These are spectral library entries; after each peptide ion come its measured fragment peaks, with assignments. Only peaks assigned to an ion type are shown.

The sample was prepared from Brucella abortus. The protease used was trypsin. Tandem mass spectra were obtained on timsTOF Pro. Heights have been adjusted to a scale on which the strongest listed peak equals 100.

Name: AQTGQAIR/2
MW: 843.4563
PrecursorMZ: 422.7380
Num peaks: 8
257.122 4 int(GQA)
287.134 5 int(QTG)
358.174 6 b4
359.239 7 y3
527.284 7 y5-NH3
544.319 28 y5
645.368 100 y6
756.399 8 y7-NH3
ID confidence: 98%